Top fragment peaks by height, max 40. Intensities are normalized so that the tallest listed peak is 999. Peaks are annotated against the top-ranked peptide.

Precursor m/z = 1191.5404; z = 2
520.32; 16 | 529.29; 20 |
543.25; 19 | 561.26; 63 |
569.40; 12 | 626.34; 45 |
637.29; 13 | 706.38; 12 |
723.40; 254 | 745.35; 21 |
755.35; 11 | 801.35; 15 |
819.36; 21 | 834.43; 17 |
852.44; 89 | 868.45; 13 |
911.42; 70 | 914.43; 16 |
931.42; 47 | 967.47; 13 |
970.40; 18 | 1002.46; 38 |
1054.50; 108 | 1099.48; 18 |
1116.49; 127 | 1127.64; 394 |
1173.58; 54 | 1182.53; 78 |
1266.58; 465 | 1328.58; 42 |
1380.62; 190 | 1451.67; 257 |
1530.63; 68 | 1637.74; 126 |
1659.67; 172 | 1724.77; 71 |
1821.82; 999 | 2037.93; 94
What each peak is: 529.29 [y4] | 626.34 [y5 +P] | 723.40 [y6 +P] | 852.44 [y7 +E] | 967.47 [y8 +D] | 1054.50 [y9 +S] | 1266.58 [y11 +PD] | 1380.62 [y12 +N] | 1451.67 [y13 +A] | 1637.74 [y14 +W] | 819.36 [y14(2+)] | 1724.77 [y15 +S] | 1821.82 [y16 +P] | 911.42 [y16(2+)] | 2037.93 [y18 +SE] | 745.35 [b7] | 931.42 [b8 +W] | 1002.46 [b9 +A] | 1116.49 [b10 +N] | 1328.58 [b12 +PD] | 1530.63 [b14 +SD] | 1659.67 [b15 +E] | 706.38 [y6-NH3] | 834.43 [y7-H2O] | 543.25 [b5-H2O] | 1099.48 [b10-NH3] | 1182.53 [p-H2O(2+)]
Best hit: SKESEPSWANPDSDEPPPWAR
Chance of being right: 0.99
PTMs: none
Intensity explained: 85%
Bond coverage: 13 of 20
Order not shown by the fragments: S1-E3, S4-E5, P11-D12, P18-R21

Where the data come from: In terms of species, the sample is from Arabidopsis thaliana. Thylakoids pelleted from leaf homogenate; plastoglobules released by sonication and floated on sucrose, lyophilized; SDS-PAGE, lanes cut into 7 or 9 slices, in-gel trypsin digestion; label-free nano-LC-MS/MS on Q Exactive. Recorded for this sample: strain: Col-0; time: 2.5 weeks growth; medium: soil, 16 hour photoperiod. Enzymatic digestion was performed using trypsin. Instrument = Q Exactive.